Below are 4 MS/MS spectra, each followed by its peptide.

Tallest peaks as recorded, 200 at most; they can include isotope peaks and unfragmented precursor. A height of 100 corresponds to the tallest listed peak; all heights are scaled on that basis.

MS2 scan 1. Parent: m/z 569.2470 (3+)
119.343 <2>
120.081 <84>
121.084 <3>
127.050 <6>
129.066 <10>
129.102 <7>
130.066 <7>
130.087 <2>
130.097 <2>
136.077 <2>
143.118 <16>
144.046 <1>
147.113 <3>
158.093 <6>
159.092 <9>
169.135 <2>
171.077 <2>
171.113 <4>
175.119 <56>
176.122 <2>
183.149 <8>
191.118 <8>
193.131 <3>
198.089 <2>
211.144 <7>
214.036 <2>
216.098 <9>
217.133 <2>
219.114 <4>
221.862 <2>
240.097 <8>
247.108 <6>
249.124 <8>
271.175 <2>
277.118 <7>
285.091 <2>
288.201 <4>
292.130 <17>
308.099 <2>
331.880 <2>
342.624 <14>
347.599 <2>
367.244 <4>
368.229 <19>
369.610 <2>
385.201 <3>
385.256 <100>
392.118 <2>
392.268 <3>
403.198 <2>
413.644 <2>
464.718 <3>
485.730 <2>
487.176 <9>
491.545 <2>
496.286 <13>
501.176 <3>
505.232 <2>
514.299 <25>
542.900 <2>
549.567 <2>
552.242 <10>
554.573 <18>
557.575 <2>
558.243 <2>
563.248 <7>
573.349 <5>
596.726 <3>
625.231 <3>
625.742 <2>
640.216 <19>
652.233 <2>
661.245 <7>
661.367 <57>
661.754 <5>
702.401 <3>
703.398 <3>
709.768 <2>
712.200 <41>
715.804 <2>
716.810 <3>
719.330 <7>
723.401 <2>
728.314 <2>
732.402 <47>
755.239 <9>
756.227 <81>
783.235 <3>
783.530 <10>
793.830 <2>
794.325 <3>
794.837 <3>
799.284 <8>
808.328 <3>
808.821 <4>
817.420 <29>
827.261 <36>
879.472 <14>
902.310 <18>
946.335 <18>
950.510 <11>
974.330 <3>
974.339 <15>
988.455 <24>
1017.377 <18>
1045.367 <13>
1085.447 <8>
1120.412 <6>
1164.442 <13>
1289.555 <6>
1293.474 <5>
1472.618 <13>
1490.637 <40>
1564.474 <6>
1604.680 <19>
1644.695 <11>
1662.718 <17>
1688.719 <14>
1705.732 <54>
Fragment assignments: [(175.119, "y1"), (288.201, "y2"), (385.256, "y3"), (193.131, "y3 2+"), (514.299, "y4"), (661.367, "y5"), (732.402, "y6"), (879.472, "y7"), (950.510, "y8"), (552.242, "y9 2+"), (1289.555, "y10"), (1490.637, "y12"), (1604.680, "y13"), (216.098, "b2"), (756.227, "b6"), (827.261, "b7"), (974.330, "b8"), (1045.367, "b9"), (158.093, "y1-NH3"), (271.175, "y2-NH3"), (367.244, "y3-H2O"), (368.229, "y3-NH3"), (496.286, "y4-H2O"), (1472.618, "y12-H2O"), (793.830, "y13-H2O 2+"), (794.325, "y13-NH3 2+"), (198.089, "b2-H2O"), (946.335, "a8"), (1017.377, "a9"), (563.248, "precursor-H2O 3+"), (1705.732, "precursor"), (183.149, "internal PI-CO"), (191.118, "internal AF-CO"), (211.144, "internal PI"), (219.114, "internal AF"), (249.124, "internal FE-CO"), (277.118, "internal FE"), (120.081, "immonium F"), (159.092, "immonium W"), (121.084, "immonium F isotope"), (176.122, "y1 isotope")]
Match: TNSNWDAFAFEPIR and a calcium ion in place of two protons (+37.947 Da), position not fixed by the fragments - highly likely
Source protein: Thiamine thiazole synthase (thi4, U6EAH4); Position in protein: 35-48

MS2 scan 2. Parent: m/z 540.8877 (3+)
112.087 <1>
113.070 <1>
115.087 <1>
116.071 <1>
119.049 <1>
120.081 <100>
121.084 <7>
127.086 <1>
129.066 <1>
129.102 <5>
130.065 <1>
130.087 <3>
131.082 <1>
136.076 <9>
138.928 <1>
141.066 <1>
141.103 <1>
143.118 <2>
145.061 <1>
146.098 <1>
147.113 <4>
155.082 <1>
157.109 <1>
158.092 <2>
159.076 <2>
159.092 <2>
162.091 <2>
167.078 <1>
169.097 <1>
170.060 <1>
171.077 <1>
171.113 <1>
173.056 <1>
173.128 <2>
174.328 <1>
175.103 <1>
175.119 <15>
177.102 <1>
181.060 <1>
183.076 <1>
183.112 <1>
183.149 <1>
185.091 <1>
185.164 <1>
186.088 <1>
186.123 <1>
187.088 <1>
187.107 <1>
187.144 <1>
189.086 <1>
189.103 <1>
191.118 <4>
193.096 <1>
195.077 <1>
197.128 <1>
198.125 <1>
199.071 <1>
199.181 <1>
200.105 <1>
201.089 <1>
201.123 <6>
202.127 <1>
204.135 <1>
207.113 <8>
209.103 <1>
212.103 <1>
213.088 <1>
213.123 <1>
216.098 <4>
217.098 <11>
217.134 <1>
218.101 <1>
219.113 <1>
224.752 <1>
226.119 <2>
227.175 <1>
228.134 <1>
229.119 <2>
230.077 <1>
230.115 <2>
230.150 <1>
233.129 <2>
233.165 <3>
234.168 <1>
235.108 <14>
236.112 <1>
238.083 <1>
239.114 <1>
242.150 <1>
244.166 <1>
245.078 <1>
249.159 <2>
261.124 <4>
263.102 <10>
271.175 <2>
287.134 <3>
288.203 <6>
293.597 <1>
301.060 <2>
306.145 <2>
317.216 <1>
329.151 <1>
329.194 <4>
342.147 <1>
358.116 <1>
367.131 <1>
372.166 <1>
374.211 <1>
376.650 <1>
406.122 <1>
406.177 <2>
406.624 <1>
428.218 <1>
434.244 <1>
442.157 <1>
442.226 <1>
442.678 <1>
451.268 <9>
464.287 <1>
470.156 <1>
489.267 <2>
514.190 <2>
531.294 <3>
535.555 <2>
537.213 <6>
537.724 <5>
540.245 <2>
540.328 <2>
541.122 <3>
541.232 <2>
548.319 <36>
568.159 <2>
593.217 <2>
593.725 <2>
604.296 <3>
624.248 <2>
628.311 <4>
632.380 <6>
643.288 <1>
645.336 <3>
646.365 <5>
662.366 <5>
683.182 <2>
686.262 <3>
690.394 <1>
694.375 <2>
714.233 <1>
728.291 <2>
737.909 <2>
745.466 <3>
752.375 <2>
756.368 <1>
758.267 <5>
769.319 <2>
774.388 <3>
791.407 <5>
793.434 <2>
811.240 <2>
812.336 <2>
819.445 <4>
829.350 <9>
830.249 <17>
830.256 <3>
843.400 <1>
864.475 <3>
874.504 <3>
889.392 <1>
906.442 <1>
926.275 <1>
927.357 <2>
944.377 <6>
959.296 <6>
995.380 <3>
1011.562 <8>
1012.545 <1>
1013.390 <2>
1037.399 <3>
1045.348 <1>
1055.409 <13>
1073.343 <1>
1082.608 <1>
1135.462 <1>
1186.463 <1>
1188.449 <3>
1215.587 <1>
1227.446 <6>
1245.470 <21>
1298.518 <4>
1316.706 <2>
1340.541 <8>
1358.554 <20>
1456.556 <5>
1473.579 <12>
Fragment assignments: [(175.119, "y1"), (288.203, "y2"), (451.268, "y3"), (548.319, "y4"), (662.366, "y5"), (791.407, "y6"), (537.213, "y8 2+"), (1188.449, "y9"), (1245.470, "y10"), (1358.554, "y11"), (1473.579, "y12"), (263.102, "b2"), (830.249, "b7"), (959.296, "b8"), (1073.343, "b9"), (157.109, "y1-H2O"), (158.092, "y1-NH3"), (271.175, "y2-NH3"), (434.244, "y3-NH3"), (531.294, "y4-NH3"), (645.336, "y5-NH3"), (1055.409, "y8-H2O"), (1340.541, "y11-H2O"), (1456.556, "y12-NH3"), (728.291, "y12-H2O 2+"), (235.108, "a2"), (1045.348, "a9"), (143.118, "internal IG-CO"), (145.061, "internal GD-CO"), (171.113, "internal IG"), (173.056, "internal GD"), (201.123, "internal DI-CO"), (212.103, "internal NP"), (229.119, "internal DI"), (233.129, "internal PY-CO"), (245.078, "internal DE"), (261.124, "internal PY"), (112.087, "immonium R-NH3"), (120.081, "immonium F"), (136.076, "immonium Y"), (121.084, "immonium F isotope"), (202.127, "internal DI-CO isotope"), (236.112, "a2 isotope")]
Match: FDIGDEDENPYIR with a calcium ion in place of two protons (+37.947 Da); the site is not settled - highly likely

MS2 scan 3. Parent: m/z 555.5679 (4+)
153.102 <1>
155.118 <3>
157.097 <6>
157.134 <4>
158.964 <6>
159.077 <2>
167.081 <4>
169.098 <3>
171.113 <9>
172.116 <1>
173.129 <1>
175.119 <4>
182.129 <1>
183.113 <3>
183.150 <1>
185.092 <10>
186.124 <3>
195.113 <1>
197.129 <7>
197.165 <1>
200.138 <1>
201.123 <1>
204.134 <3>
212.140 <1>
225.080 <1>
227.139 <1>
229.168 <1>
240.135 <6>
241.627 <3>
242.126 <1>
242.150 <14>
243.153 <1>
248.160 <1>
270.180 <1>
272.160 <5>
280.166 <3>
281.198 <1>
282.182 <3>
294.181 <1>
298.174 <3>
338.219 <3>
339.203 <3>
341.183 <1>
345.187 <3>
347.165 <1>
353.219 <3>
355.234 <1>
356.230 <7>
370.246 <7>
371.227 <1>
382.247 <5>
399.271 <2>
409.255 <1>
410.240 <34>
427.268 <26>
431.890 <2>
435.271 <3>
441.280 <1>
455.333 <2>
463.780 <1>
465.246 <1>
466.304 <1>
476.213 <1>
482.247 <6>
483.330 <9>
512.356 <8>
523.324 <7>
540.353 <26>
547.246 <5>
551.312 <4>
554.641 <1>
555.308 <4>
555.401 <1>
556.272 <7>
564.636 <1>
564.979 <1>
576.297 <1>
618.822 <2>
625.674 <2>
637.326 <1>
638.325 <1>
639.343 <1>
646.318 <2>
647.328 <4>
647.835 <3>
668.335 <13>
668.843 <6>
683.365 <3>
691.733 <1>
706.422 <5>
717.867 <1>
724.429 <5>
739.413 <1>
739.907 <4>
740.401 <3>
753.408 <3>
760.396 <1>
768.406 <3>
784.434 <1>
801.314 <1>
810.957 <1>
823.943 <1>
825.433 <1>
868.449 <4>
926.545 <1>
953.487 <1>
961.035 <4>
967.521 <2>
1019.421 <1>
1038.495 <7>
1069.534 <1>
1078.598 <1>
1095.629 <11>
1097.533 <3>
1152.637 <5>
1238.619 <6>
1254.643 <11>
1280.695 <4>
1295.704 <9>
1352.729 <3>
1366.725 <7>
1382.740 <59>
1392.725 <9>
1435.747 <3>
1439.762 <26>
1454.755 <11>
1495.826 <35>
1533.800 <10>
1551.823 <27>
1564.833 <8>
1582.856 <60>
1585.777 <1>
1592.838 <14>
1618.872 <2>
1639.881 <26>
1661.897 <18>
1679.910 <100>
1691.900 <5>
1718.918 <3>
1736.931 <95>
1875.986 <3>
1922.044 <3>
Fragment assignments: [(173.129, "y3 2+"), (435.271, "y7 2+"), (1095.629, "y9"), (1295.704, "y11"), (1382.740, "y12"), (1495.826, "y13"), (1582.856, "y14"), (1679.910, "y15"), (186.124, "b1"), (356.230, "b3"), (427.268, "b4"), (540.353, "b5"), (724.429, "b7"), (625.674, "b17 3+"), (1078.598, "y9-NH3"), (683.365, "y12-NH3 2+"), (739.413, "y13-H2O 2+"), (739.907, "y13-NH3 2+"), (1564.833, "y14-H2O"), (1661.897, "y15-H2O"), (240.135, "b2-NH3"), (338.219, "b3-H2O"), (339.203, "b3-NH3"), (409.255, "b4-H2O"), (410.240, "b4-NH3"), (523.324, "b5-NH3"), (706.422, "b7-H2O"), (229.168, "a2"), (399.271, "a4"), (512.356, "a5"), (551.312, "precursor-NH3 4+"), (157.097, "internal PS-CO"), (159.077, "internal SA"), (167.081, "internal PS-H2O"), (171.113, "internal AV"), (183.113, "internal SI-H2O"), (185.092, "internal PS"), (201.123, "internal SI"), (242.150, "internal AVA"), (272.160, "internal ISA"), (280.166, "internal IPS-H2O"), (282.182, "internal AIP"), (298.174, "internal IPS"), (355.234, "internal AVAI"), (172.116, "internal AV isotope"), (243.153, "internal AVA isotope")]
Match: (+57.02)-KAVAIPSISAEPERRPDVVK - highly likely
Backbone bonds with an ion: 11 of 19; Source protein: Peptidase M20 dimerisation domain-containing protein (BJF96_g7025, A0A2J8DQE1); Position in protein: 25-44

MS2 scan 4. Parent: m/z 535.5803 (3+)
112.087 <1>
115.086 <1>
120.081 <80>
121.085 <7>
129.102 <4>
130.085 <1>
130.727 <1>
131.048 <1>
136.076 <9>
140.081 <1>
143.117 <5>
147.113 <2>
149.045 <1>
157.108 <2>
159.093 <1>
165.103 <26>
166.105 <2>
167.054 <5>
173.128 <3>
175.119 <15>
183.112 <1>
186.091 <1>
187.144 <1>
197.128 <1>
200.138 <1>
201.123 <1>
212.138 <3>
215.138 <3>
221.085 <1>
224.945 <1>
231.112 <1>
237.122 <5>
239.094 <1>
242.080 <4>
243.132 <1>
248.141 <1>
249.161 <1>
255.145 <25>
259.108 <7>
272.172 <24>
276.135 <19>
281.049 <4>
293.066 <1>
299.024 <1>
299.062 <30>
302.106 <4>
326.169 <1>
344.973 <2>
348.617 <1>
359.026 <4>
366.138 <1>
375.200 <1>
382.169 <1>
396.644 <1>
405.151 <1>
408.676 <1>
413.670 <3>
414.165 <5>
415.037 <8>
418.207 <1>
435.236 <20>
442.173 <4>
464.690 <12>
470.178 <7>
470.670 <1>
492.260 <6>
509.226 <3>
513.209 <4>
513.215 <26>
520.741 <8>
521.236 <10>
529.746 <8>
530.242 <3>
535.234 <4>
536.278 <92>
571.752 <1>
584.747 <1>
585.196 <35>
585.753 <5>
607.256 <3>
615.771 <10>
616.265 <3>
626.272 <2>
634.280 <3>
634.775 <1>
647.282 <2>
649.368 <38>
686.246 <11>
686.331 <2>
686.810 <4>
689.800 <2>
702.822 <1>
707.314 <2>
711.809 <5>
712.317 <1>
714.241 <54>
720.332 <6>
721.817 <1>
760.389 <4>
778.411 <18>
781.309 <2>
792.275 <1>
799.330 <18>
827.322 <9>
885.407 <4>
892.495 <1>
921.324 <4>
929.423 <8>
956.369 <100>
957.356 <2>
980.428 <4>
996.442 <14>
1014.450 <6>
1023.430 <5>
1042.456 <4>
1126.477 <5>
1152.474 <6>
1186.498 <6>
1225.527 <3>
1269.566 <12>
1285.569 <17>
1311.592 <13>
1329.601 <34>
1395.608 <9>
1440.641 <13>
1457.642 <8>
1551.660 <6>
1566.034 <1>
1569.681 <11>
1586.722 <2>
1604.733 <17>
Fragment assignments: [(175.119, "y1"), (272.172, "y2"), (435.236, "y3"), (649.368, "y5"), (778.411, "y6"), (615.771, "y10 2+"), (1329.601, "y11"), (276.135, "b2"), (375.200, "b3"), (585.196, "b5"), (714.241, "b6"), (827.322, "b7"), (956.369, "b8"), (157.108, "y1-H2O"), (255.145, "y2-NH3"), (418.207, "y3-NH3"), (607.256, "y10-NH3 2+"), (1311.592, "y11-H2O"), (1440.641, "y12-NH3"), (720.332, "y12-H2O 2+"), (259.108, "b2-NH3"), (248.141, "a2"), (686.246, "a6"), (799.330, "a7"), (1604.733, "precursor"), (187.144, "internal IT-CO"), (197.128, "internal IT-H2O"), (215.138, "internal IT"), (243.132, "internal EI"), (112.087, "immonium R-NH3"), (120.081, "immonium F"), (136.076, "immonium Y"), (121.085, "immonium F isotope")]
Match: FQVGDEIEITYPR with a calcium ion in place of two protons (+37.947 Da) (unlocalised) - highly likely

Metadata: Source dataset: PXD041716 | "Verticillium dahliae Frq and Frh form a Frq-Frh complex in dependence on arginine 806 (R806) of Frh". The sample was obtained from Verticillium dahliae JR2. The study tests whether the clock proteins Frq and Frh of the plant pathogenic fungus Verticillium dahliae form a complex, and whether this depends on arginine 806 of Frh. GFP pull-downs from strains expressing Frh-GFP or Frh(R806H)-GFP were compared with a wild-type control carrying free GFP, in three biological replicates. Proteolysis was carried out with trypsin. For these measurements the instrument was Q Exactive HF. These are deconvoluted peaks, so an ion of higher charge, the precursor included, can appear at its 1+ m/z.